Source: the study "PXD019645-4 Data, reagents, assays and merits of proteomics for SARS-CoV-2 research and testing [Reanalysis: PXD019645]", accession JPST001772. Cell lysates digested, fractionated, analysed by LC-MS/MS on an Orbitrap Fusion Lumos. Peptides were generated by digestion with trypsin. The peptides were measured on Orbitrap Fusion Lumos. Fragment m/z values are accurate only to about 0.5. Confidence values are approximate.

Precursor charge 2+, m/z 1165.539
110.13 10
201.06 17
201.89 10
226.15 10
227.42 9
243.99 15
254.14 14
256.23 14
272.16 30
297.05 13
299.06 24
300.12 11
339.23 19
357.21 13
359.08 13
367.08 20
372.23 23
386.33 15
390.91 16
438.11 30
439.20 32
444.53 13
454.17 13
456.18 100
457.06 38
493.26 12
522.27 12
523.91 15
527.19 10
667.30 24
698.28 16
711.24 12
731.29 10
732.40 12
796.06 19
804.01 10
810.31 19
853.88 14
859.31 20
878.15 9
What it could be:
- EAALANQEVWEETQGM[+15.9949]APPSR [90%]
Formula: C98H152N28O36S
Explained intensity: 49%
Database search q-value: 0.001
Peak assignments:
mz,ion
359.08,y3
527.19,y5
731.29,y7
859.31,y8
201.06,b2
272.16,b3
698.28,b7
439.20,y4-NH3
254.14,b3-H2O
367.08,b4-H2O
438.11,b5-H2O
810.31,b8-NH3
357.21,a4
243.99,a3 or y2-H2O
456.18,y4 or b5